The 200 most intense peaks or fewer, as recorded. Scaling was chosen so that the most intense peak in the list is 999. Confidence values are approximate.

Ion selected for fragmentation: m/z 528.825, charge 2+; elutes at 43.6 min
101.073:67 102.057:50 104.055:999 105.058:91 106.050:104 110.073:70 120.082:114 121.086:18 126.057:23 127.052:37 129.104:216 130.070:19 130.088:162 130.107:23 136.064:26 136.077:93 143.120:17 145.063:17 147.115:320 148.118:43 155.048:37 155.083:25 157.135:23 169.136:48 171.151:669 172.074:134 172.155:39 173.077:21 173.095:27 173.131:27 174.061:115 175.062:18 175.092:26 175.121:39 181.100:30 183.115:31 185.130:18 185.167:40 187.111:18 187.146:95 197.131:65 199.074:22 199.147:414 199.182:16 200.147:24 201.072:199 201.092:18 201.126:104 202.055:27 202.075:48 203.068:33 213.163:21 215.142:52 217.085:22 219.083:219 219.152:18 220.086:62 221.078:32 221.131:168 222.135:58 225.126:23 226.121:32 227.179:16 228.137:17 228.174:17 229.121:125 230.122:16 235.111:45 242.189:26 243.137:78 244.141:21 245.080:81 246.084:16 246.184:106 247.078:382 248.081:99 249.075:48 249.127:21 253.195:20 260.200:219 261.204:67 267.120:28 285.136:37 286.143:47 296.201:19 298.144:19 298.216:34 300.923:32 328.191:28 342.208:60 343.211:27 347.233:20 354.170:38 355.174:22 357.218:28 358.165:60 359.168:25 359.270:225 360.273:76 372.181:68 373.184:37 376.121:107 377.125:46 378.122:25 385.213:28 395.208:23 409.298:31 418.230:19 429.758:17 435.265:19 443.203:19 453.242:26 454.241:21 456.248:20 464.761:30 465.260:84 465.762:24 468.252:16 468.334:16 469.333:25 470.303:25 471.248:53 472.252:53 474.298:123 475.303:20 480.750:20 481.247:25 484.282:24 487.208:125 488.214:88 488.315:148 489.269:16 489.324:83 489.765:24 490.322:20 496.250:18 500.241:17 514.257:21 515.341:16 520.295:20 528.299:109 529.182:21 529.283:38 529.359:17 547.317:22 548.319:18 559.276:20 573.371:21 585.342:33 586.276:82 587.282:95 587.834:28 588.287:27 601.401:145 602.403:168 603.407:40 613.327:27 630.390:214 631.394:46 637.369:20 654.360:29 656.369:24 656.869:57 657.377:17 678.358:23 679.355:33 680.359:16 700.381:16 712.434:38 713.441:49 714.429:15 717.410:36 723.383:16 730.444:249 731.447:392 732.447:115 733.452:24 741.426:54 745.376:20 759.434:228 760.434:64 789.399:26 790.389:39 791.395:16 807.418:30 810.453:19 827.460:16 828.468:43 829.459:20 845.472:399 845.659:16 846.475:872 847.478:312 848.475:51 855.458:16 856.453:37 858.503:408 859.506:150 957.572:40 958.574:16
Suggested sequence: VVVEGVN[+0.9840]IVK
Assignment confidence: 99%
Modified residues: deamidation on N7
Molecular formula: C48H85N11O15
Matched intensity: 27%
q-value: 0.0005
Protein: Large ribosomal subunit protein uL24 (rplX, A0AB35FZP4)
Location: 33-42
Neutral mass: 1055.635 Da
Marked peaks:
* 171.151 = a2
* 199.147 = b2
* 858.503 = y8
* 147.115 = y1
* 759.434 = y7
* 359.270 = y3
* 129.104 = y1-H2O
* 630.390 = y6
* 130.088 = y1-NH3
* 859.506 = y8 iso1
* 474.298 = y4
* 246.184 = y2
* 360.273 = y3 iso1
* 760.434 = y7 iso1
* 741.426 = y7-H2O
* 102.057 = immonium E
* 286.143 = int(VEG)
* 631.394 = y6 iso1
* 148.118 = y1 iso1
* 957.572 = y9
* 172.155 = a2 iso1
* 298.216 = b3
* 328.191 = int(VVE)
* 385.213 = int(VVEG)
* 484.282 = b5
* 130.107 = y1-H2O iso1
* 573.371 = y5
* 475.303 = y4 iso1
* 429.758 = y8++
* 228.174 = y2-H2O
* 958.574 = y9 iso1

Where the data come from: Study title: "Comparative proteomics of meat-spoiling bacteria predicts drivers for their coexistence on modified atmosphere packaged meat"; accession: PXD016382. Sample details: material: bacterial cells; medium: meat simulation medium; time: exponential growth phase. Proteolysis was carried out with trypsin. Instrument used: Q Exactive HF-X. Fragmentation used: HCD.